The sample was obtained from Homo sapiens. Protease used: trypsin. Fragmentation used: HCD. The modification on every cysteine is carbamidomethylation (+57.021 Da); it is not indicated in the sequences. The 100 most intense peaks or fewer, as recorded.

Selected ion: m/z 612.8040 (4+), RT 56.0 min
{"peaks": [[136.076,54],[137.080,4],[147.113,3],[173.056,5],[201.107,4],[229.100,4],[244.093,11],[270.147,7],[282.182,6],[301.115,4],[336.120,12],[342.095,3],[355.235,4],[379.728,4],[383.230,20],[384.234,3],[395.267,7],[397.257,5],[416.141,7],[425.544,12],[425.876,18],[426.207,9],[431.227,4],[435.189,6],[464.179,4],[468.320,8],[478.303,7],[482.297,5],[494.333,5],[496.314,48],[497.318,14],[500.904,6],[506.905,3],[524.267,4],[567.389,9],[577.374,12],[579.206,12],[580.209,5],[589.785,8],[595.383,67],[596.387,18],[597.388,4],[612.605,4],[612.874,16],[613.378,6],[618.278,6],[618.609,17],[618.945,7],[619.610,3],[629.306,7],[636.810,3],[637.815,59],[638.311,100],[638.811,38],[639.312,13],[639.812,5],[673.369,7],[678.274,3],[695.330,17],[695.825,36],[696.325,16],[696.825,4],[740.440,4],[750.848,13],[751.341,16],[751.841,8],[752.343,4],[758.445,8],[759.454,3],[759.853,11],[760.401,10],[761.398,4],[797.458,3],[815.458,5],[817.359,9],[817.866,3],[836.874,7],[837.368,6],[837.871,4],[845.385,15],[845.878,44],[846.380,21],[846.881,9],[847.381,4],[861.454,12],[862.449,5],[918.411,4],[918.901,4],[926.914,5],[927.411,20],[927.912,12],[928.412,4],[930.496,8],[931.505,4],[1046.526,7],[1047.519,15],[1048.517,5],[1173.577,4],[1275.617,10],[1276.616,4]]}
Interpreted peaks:
mz,ion
147.113,y1 +K
397.257,y3 +HL
673.369,y5 +FE
760.401,y6 +S
861.454,y7 +T
431.227,y7^2+
1047.519,y9 +GQ(+0.98)
524.267,y9^2+
589.785,y10^2+ +M
1275.617,y11 +P
638.311,y11^2+
425.876,y11^3+
695.825,y12^2+ +D
759.853,y13^2+ +Q
506.905,y13^3+
817.359,y14^2+ +D
845.878,y15^2+ +G
927.411,y16^2+ +Y
618.609,y16^3+
270.147,b3 +TPA
383.230,b4 +L
496.314,b5 +I
595.383,b6 +V
758.445,b7 +Y
815.458,b8 +G
930.496,b9 +D
1173.577,b11 +QD
629.306,y11-18^2+
750.848,y13-18^2+
751.341,y13-17^2+
836.874,y15-18^2+
918.411,y16-18^2+
918.901,y16-17^2+
478.303,b5-18
577.374,b6-18
740.440,b7-18
797.458,b8-18
355.235,a4
468.320,a5
567.389,a6
173.056,int. GD
201.107,int. PM-28
229.100,int. PM
244.093,int. DQ
282.182,int. PAL
301.115,int. GDQ
336.120,int. YGD
395.267,int. PALI
416.141,int. GDQD
435.189,int. VYGD
464.179,int. YGDQ
494.333,int. PALIV
136.076,Y immonium
137.080,Y immonium isotope
384.234,b4 isotope
426.207,y11^3+ isotope
497.318,b5 isotope
596.387,b6 isotope
597.388,b6 2nd isotope
618.945,y16^3+ isotope
638.811,y11^2+ isotope
639.312,y11^2+ 2nd isotope
639.812,y11^2+ 3rd isotope
696.325,y12^2+ isotope
696.825,y12^2+ 2nd isotope
751.841,y13-17^2+ isotope
752.343,y13-17^2+ 2nd isotope
759.454,b7 isotope
761.398,y6 isotope
817.866,y14^2+ isotope
837.368,y15-18^2+ isotope
837.871,y15-18^2+ 2nd isotope
846.380,y15^2+ isotope
846.881,y15^2+ 2nd isotope
847.381,y15^2+ 3rd isotope
927.912,y16^2+ isotope
928.412,y16^2+ 2nd isotope
931.505,b9 isotope
1048.517,y9 isotope
1276.616,y11 isotope
Best match: TPALIVYGDQDPMGQ(+0.98)TSFEHLK, 0.85
Modified residues: deamidation on Q15 | Molecular formula: C109H166N26O36S | Share of listed intensity explained: 83% | Protein match: Putative protein-lysine deacylase ABHD14B (ABHD14B, Q96IU4) | Position in protein: 152-173